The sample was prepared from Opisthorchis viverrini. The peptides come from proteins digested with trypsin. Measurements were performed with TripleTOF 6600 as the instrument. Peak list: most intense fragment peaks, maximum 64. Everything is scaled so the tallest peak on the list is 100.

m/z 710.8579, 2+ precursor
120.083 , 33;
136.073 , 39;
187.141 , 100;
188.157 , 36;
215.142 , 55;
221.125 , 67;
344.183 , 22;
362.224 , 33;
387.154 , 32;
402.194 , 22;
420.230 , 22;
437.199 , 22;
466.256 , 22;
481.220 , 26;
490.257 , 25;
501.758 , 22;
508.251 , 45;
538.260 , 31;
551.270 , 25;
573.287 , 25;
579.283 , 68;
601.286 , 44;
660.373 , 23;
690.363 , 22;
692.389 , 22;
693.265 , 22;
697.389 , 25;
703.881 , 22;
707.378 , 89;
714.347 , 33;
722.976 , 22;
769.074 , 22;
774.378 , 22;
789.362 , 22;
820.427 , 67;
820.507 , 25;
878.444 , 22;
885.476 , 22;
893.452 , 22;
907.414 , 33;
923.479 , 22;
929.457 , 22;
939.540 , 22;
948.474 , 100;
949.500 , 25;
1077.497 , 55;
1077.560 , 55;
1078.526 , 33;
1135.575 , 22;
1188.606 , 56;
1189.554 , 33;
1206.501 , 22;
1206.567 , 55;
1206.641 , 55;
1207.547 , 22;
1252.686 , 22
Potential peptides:
1. TLEEQIQAAFDR | 99%
Theoretical neutral mass: 1419.6994 Da
Error: +1.3 ppm
Intensity explained: 33%
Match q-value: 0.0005
Residues whose order the peaks leave open: T1-L2, I6-Q7, A9-R12
Matched peaks: 508.25: y4, 579.28: y5, 820.43: y7, 948.47: y8, 1206.57: y10, 215.14: b2, 344.18: b3, 601.29: b5, 1189.55: y10-NH3, 187.14: a2, 573.29: a5, 120.08: imm(F)